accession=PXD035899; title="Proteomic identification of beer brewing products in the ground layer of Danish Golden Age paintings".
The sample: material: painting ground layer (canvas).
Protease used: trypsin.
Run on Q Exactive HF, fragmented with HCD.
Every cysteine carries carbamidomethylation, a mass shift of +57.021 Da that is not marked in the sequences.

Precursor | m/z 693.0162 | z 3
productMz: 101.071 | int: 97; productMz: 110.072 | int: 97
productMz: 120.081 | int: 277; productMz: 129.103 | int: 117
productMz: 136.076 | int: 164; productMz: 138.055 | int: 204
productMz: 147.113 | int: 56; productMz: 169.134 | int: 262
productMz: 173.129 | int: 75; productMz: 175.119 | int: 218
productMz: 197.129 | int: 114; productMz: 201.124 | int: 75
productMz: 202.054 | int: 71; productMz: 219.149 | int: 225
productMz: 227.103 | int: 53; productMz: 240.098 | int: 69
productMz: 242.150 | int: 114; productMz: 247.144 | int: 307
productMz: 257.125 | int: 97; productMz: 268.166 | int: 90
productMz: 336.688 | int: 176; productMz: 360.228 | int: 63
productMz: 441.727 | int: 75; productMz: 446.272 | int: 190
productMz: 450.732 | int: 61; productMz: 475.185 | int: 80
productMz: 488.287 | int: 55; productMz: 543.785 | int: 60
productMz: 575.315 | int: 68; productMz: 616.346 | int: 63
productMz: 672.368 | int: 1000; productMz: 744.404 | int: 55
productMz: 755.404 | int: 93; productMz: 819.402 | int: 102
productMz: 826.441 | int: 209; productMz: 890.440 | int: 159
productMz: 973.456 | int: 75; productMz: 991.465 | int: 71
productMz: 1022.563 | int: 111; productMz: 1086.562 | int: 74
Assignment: VFLQQQCSPVAM(+15.99)PQ(+0.98)SLAR - 99%
Chemical formula: C89H145N25O28S2; Matched intensity: 82%; Backbone bonds with an ion: 12 of 17; Measured neutral mass: 2076.027 Da
Peak identities:
productMz: 101.071 | int: 97 | id: imm(Q); productMz: 110.072 | int: 97 | id: unassigned
productMz: 120.081 | int: 277 | id: imm(F); productMz: 129.103 | int: 117 | id: unassigned
productMz: 136.076 | int: 164 | id: unassigned; productMz: 138.055 | int: 204 | id: unassigned
productMz: 147.113 | int: 56 | id: unassigned; productMz: 169.134 | int: 262 | id: internal-PV-CO
productMz: 173.129 | int: 75 | id: internal-SL-CO; productMz: 175.119 | int: 218 | id: y1
productMz: 197.129 | int: 114 | id: internal-PV; productMz: 201.124 | int: 75 | id: internal-SL
productMz: 202.054 | int: 71 | id: unassigned; productMz: 219.149 | int: 225 | id: a2
productMz: 227.103 | int: 53 | id: internal-PQ(+0.98); productMz: 240.098 | int: 69 | id: unassigned
productMz: 242.150 | int: 114 | id: internal-LQ; productMz: 247.144 | int: 307 | id: b2
productMz: 257.125 | int: 97 | id: internal-QQ; productMz: 268.166 | int: 90 | id: internal-PVA
productMz: 336.688 | int: 176 | id: y6++; productMz: 360.228 | int: 63 | id: b3
productMz: 441.727 | int: 75 | id: unassigned; productMz: 446.272 | int: 190 | id: y4
productMz: 450.732 | int: 61 | id: unassigned; productMz: 475.185 | int: 80 | id: unassigned
productMz: 488.287 | int: 55 | id: b4; productMz: 543.785 | int: 60 | id: y10++
productMz: 575.315 | int: 68 | id: y5; productMz: 616.346 | int: 63 | id: b5
productMz: 672.368 | int: 1000 | id: y6; productMz: 744.404 | int: 55 | id: b6
productMz: 755.404 | int: 93 | id: y7-CH4SO; productMz: 819.402 | int: 102 | id: y7
productMz: 826.441 | int: 209 | id: y8-CH4SO; productMz: 890.440 | int: 159 | id: y8
productMz: 973.456 | int: 75 | id: b8-H2O; productMz: 991.465 | int: 71 | id: b8
productMz: 1022.563 | int: 111 | id: y10-CH4SO; productMz: 1086.562 | int: 74 | id: y10